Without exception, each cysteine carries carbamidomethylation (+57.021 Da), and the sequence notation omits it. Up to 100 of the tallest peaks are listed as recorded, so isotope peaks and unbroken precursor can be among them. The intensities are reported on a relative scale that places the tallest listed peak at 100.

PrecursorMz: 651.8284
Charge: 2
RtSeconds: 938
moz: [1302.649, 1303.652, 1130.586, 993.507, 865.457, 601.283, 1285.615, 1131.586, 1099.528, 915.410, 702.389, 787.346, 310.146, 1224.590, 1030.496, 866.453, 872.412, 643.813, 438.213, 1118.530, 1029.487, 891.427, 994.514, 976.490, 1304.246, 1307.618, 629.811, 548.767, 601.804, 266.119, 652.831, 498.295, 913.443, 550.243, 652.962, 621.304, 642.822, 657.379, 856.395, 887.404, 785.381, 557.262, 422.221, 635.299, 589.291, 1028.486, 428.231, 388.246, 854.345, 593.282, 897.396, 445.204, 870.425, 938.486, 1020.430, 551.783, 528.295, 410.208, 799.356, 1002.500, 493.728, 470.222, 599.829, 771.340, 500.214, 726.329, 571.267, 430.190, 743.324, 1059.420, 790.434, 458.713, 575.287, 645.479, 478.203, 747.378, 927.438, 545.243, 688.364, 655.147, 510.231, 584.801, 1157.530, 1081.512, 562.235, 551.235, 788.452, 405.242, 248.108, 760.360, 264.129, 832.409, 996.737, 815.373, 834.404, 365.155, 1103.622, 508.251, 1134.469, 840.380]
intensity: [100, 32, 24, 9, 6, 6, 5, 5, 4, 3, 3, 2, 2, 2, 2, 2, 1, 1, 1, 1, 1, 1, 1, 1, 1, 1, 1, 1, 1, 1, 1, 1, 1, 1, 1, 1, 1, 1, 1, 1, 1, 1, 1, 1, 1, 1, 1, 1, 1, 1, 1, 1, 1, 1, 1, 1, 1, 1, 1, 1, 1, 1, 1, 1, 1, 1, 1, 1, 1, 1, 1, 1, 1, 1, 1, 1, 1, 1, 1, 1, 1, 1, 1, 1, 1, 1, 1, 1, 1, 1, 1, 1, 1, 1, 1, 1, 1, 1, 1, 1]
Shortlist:
* TAHQYWQLAGK (0.99)
PTMs: none
Mass error: -7.2 ppm
Intensity explained: 81%
Bonds covered: 8 of 10
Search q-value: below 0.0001
From protein: amidase (PDIGIT_LOCUS7757, A0A9W4UGP9)
Location: 415-425
Protein's organism: Periconia digitata
Precursor neutral mass: 1301.642 Da
Annotation: y6 702.389 | y7 865.457 | y8 993.507 | y9 1130.586 | b3 310.146 | b4 438.213 | b5 601.283 | b6 787.346 | b7 915.410 | b8 1028.486 | b9 1099.528 | y8-NH3 976.490 | b7-H2O 897.396 | b9-H2O 1081.512 | precursor-H2O 2+ 642.822 | precursor 1302.649 | internal WQL 428.231 | y7 iso1 866.453 | y8 iso1 994.514 | y9 iso1 1131.586 | precursor iso1 1303.652

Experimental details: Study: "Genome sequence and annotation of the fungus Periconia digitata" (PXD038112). Sampled organism(s): Periconia digitata. The sample: strain: Y3 (CNCM I-4278); material: mycelium. The proteins were cleaved with trypsin. Acquisition was done on timsTOF Pro.